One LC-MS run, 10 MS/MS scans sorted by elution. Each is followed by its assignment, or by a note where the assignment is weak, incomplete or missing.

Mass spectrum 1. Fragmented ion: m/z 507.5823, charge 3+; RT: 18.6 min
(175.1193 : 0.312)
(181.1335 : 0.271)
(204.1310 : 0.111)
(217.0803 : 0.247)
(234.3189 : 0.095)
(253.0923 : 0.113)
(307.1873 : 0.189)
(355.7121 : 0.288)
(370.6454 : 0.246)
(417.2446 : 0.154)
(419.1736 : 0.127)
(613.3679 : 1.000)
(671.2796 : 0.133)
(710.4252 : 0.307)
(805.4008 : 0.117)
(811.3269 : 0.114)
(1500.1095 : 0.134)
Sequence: DEDKHDAPPVIER
Match confidence: 90%
Assignments:
- 175.1193: y1+
- 217.0803: a2+
- 253.0923: int. HD
- 307.1873: y5++
- 355.7121: y6++
- 370.6454: b6++
- 417.2446: y3+
- 613.3679: y5+
- 710.4252: y6+
- 811.3269: b7+

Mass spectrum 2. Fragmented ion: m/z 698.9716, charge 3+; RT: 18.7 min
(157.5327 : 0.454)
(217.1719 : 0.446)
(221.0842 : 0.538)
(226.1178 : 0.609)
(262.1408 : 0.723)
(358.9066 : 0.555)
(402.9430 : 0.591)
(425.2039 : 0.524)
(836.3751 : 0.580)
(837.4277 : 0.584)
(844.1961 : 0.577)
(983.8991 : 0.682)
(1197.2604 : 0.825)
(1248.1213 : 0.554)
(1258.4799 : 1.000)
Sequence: KNDVGSVHMDENTENYDK
Match confidence: 60%
Alternatives: none of these (40%)
Assignments:
- 226.1178: b2-NH3+
- 262.1408: y2+
- 425.2039: y3+
- 837.4277: b8+
- 983.8991: y17++
- 1258.4799: y10+

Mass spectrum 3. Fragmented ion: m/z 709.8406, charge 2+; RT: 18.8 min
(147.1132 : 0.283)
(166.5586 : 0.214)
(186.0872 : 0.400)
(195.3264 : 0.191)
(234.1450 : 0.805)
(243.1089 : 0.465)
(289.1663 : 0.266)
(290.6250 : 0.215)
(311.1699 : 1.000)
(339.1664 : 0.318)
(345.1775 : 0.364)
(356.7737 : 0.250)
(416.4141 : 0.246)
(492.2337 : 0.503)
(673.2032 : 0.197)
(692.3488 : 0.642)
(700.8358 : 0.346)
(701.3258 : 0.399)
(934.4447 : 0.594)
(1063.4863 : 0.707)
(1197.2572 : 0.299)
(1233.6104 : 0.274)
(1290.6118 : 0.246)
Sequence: QGGIENQSLEESK
Match confidence: 99%
Assignments:
- 147.1132: y1+
- 186.0872: b2+
- 234.1450: y2+
- 243.1089: b3+
- 339.1664: b4-NH3+
- 345.1775: y3-H2O+
- 492.2337: y4+
- 692.3488: y6+
- 700.8358: prec-H2O++
- 701.3258: prec-NH3++
- 934.4447: y8+
- 1063.4863: y9+
- 1233.6104: y11+
- 1290.6118: y12+

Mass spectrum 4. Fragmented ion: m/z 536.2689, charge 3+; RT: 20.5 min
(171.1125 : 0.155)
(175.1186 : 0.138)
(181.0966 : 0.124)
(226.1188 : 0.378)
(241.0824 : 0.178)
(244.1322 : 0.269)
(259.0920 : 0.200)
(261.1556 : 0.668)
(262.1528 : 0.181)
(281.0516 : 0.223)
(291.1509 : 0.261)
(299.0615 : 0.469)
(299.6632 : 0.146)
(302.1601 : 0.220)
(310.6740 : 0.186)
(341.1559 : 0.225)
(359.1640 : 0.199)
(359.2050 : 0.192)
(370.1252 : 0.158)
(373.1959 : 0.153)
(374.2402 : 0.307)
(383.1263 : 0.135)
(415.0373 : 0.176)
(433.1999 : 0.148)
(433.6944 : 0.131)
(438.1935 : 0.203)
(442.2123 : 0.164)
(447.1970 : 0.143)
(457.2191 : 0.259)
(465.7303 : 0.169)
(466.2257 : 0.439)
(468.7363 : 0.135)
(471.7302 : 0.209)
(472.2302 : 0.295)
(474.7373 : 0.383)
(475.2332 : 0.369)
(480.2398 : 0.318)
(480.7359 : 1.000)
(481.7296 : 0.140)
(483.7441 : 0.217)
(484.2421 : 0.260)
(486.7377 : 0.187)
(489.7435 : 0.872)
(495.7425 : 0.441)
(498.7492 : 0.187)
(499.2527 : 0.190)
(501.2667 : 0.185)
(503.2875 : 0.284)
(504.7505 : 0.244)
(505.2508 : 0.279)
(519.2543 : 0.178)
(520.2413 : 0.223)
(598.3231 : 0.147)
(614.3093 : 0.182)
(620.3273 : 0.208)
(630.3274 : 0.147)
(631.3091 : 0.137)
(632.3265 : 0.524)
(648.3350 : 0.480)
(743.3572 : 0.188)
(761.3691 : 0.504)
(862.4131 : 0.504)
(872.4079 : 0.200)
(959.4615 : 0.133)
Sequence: KKEDFPTEEELNK
Match confidence: 99%
Assignments:
- 244.1322: y2-NH3+
- 261.1556: y2+
- 373.1959: b6++
- 374.2402: y3+
- 471.7302: y8-NH3++
- 480.2398: y8++
- 484.2421: b4-NH3+
- 501.2667: b4+
- 503.2875: y4+
- 520.2413: int. KEDF
- 614.3093: y5-H2O+
- 630.3274: b5-H2O+
- 631.3091: b5-NH3+
- 632.3265: y5+
- 648.3350: b5+
- 743.3572: y6-H2O+
- 761.3691: y6+
- 862.4131: y7+
- 959.4615: y8+

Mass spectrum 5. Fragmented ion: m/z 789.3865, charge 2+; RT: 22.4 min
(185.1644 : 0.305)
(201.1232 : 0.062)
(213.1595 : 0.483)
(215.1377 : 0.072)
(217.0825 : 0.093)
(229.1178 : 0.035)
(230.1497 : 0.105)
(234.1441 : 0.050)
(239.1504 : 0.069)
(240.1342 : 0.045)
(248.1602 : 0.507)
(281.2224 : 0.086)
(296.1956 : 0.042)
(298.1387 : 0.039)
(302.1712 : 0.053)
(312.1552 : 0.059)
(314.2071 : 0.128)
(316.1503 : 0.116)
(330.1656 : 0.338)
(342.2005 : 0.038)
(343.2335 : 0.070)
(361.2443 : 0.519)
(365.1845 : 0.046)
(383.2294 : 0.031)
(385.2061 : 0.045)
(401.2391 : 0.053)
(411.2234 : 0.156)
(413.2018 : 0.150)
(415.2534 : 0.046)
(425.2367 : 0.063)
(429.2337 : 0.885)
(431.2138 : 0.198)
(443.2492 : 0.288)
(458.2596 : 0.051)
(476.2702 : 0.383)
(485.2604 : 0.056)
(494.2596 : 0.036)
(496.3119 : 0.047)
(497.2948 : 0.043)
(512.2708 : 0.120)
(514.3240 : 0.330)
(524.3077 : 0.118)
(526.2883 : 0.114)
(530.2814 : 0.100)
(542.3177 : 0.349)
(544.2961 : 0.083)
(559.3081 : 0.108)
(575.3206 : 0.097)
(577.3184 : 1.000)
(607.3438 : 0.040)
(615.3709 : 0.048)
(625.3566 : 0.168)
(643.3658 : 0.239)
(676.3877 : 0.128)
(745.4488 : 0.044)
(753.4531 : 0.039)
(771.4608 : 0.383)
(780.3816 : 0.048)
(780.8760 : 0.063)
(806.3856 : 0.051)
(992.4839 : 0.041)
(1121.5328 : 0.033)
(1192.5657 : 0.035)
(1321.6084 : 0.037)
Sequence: QKEAESVC(+57.02)APIMSK
Match confidence: 90%
Assignments:
- 234.1441: y2+
- 239.1504: b2-H2O+
- 240.1342: b2-NH3+
- 365.1845: y3+
- 575.3206: y5+
- 780.3816: prec-H2O++
- 780.8760: prec-NH3++
- 806.3856: y7+
- 992.4839: y9+
- 1121.5328: y10+
- 1192.5657: y11+
- 1321.6084: y12+

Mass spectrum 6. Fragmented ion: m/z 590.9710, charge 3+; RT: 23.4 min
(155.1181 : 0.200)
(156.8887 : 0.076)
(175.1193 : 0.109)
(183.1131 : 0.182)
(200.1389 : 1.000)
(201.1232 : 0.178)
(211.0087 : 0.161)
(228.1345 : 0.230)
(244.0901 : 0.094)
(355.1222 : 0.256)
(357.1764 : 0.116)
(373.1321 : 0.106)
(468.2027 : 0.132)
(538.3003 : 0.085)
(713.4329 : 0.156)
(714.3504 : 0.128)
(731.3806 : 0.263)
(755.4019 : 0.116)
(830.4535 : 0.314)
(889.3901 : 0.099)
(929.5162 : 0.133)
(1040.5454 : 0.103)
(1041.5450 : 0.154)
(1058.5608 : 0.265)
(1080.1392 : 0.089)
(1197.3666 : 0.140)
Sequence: NIEENIEVVNNNNKK
Match confidence: 90%
Assignments:
- 200.1389: a2+
- 228.1345: b2+
- 357.1764: b3+
- 714.3504: y6-NH3+
- 731.3806: y6+
- 830.4535: y7+
- 929.5162: y8+
- 1041.5450: y9-NH3+
- 1058.5608: y9+

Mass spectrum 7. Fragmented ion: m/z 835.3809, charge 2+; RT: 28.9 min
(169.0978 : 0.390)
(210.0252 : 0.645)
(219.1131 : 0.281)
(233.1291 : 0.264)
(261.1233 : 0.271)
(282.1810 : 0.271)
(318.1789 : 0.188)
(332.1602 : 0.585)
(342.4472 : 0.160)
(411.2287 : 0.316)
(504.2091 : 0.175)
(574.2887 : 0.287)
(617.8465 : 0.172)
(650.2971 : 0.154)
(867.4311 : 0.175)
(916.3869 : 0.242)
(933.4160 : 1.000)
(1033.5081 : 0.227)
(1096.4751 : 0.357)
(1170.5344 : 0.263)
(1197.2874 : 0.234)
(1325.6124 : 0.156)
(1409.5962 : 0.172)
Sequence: YPAIEYPGSEMNNGK
Match confidence: 90%
Assignments:
- 169.0978: int. PA
- 233.1291: a2+
- 261.1233: b2+
- 282.1810: int. PAI
- 318.1789: y3+
- 332.1602: b3+
- 574.2887: b5+
- 916.3869: y9-NH3+
- 933.4160: y9+
- 1096.4751: y10+

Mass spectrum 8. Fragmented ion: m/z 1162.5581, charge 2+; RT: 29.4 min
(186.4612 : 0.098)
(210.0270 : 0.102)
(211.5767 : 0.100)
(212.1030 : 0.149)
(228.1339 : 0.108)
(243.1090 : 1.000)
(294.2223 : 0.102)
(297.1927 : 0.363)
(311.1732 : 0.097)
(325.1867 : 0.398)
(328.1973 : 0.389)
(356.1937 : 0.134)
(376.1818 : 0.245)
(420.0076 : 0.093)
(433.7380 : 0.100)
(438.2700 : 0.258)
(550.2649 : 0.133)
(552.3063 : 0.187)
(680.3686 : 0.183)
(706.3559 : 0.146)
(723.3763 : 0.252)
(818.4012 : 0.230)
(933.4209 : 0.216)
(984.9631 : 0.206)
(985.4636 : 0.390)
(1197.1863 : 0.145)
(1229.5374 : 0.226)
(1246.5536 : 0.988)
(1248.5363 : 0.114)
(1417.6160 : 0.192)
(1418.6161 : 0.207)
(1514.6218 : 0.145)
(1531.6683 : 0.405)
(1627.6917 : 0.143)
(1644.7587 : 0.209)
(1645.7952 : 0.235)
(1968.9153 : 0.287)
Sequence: AGNLPGGIINGNPSEDTNNLNDK
Match confidence: 90%
Assignments:
- 212.1030: int. NP
- 228.1339: int. NL
- 243.1090: b3+
- 325.1867: int. NLP
- 328.1973: a4+
- 356.1937: b4+
- 376.1818: y3+
- 438.2700: int. PGGII
- 550.2649: b7-NH3+
- 680.3686: b8+
- 818.4012: y7+
- 933.4209: y8+
- 984.9631: y19++
- 985.4636: y19++ 13C
- 1229.5374: y11-NH3+
- 1246.5536: y11+
- 1417.6160: y13+
- 1418.6161: y13+ 13C
- 1514.6218: y14-NH3+
- 1531.6683: y14+
- 1627.6917: y15-NH3+
- 1644.7587: y15+
- 1968.9153: y19+

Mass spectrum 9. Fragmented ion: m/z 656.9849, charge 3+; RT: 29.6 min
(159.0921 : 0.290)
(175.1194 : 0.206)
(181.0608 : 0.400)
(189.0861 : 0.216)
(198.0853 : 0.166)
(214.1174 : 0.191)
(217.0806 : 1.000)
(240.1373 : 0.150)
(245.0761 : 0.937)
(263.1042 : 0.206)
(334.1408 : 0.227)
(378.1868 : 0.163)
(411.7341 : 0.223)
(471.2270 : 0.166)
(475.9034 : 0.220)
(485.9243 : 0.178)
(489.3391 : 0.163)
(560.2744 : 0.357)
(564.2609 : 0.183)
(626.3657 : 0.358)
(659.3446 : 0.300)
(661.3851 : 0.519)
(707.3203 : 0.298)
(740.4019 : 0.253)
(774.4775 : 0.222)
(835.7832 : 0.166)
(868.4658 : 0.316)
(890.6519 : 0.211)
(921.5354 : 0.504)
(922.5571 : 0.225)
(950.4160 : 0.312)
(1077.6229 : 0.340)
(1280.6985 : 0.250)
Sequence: DEAGDTTDSGVFIGDTLKK
Match confidence: 90%
Assignments:
- 217.0806: a2+
- 245.0761: b2+
- 489.3391: y4+
- 661.3851: y6+
- 774.4775: y7+
- 921.5354: y8+
- 1077.6229: y10+

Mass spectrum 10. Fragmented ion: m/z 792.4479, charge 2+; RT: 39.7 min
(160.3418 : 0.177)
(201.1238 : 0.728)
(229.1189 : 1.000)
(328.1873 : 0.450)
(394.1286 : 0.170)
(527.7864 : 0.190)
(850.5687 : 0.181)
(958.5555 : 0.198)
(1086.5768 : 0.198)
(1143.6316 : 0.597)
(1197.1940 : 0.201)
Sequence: DIVIGQEVIIEEVK
Match confidence: 90%
Assignments:
- 201.1238: a2+
- 229.1189: b2+
- 328.1873: b3+
- 958.5555: y8+
- 1143.6316: y10+

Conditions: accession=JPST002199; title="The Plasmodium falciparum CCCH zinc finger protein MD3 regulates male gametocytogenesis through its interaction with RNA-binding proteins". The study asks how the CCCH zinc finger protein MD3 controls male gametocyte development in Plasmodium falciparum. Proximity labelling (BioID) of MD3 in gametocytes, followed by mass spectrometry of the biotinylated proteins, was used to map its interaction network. Experimental condition: organism: Plasmodium falciparum. The protease here was trypsin. Fragmentation was carried out by HCD.